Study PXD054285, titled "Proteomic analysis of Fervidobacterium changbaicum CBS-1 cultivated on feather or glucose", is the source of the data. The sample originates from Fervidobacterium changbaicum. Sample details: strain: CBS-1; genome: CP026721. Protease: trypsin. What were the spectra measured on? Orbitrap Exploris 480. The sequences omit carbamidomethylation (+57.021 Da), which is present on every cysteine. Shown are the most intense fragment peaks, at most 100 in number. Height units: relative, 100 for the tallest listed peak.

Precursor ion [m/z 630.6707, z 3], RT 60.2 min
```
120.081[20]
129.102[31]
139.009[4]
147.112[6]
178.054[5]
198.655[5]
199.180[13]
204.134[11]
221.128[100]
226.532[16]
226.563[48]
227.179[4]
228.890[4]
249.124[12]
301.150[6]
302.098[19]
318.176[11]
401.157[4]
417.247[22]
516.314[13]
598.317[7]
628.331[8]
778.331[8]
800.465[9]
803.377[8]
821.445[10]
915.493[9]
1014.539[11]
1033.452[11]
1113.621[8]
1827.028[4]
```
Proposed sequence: TFDGEVKVVDGNIVVNGK (prob. 99%)
Modified residues: none; Monoisotopic mass: 1888.9894 Da; Error: +0.4 ppm; Explained intensity: 67%; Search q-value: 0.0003
Fragment ions:
147.112,y1
204.134,y2
318.176,y3
417.247,y4
516.314,y5
800.465,y8
915.493,y9
1014.539,y10
1113.621,y11
821.445,y16++
249.124,b2
129.102,y1-H2O
301.150,y3-NH3
221.128,a2
302.098,int(DGE)
120.081,imm. F